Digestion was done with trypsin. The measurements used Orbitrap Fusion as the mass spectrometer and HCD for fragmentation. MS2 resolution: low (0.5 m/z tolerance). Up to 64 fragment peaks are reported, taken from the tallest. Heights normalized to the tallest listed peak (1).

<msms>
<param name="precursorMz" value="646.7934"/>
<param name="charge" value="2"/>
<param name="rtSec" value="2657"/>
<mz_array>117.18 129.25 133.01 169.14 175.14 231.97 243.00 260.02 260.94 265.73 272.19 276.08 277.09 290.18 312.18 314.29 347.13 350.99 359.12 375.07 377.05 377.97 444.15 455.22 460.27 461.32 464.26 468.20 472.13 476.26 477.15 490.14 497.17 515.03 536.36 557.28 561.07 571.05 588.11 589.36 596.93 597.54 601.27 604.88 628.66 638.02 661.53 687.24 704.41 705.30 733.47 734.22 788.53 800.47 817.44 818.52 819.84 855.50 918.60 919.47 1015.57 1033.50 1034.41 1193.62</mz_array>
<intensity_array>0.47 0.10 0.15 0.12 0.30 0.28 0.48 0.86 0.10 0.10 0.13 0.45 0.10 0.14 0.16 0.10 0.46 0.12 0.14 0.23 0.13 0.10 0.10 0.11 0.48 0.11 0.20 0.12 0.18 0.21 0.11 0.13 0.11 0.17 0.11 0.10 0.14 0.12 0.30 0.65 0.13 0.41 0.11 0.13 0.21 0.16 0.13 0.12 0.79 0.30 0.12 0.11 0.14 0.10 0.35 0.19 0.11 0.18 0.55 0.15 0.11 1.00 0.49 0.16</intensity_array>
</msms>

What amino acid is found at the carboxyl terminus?
That is arginine (R).

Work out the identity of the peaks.
175.14	y1
290.18	y2
460.27	y4
589.36	y5
704.41	y6
817.44	y7
918.60	y8
1033.50	y9
1193.62	y10
597.54	y10(2+)
260.02	b2
375.07	b3
476.26	b4
272.19	y2-18
800.47	y7-17
1015.57	y9-18
231.97	a2
347.13	y3 or a3
638.02	precursor-18(2+)
461.32	y4 isotope
705.30	y6 isotope
818.52	y7 isotope
919.47	y8 isotope
1034.41	y9 isotope

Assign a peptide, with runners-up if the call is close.
VC(+57.02)DTLDEIGDR (prob. 0.99)

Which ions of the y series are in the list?
y1, y2, y4, y5, y6, y7, y8, y9 and y10.